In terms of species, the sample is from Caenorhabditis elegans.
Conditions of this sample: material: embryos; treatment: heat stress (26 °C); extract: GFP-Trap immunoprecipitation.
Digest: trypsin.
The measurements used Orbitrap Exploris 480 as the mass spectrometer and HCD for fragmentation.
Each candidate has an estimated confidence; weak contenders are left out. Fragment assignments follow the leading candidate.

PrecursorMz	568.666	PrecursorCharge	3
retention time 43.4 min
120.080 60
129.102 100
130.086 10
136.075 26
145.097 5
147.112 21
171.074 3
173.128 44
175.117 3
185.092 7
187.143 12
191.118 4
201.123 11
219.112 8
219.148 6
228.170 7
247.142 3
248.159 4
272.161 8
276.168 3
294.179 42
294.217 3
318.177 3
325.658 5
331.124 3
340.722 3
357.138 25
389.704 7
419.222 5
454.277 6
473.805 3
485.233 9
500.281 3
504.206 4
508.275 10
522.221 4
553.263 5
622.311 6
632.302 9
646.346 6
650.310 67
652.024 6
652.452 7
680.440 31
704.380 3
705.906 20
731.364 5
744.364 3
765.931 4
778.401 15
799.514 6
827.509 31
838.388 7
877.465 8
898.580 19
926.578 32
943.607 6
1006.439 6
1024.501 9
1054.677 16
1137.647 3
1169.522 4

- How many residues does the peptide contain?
  Its length is 15 residues.

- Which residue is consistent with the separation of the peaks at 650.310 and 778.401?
  Subtraction gives 128.091, which matches the residue mass of lysine (K) (128.095).

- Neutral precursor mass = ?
  M = (m/z − 1.00728) × 3 = 1702.976 Da.

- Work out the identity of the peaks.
  129.102 (y1-H2O), 650.310 (y6), 120.080 (immonium F), 173.128 (int. SI-CO), 294.179 (y2), 926.578 (b8), 680.440 (b6), 827.509 (b7), 357.138 (int. PSGD), 147.112 (y1), 705.906 (b13++), 898.580 (a8), 1054.677 (b9), 778.401 (y7), 201.123 (int. SI), 130.086 (y1-NH3), 632.302 (y6-H2O), 877.465 (y8), 228.170 (int. VK), 389.704 (y7++), 185.092 (int. PS), 454.277 (b4), 219.148 (int. FV-CO), 799.514 (a7), 553.263 (y5), 325.658 (y6++), 504.206 (int. PSGDF), 765.931 (y14-NH3++), 247.142 (int. FV), 276.168 (y2-H2O), 1137.647 (y10), 340.722 (b6++)

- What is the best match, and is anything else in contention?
  1) RPSILIFVKPSGDFK [secure, 99%]

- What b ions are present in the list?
  b4, b6, b7, b8, b9 and b13.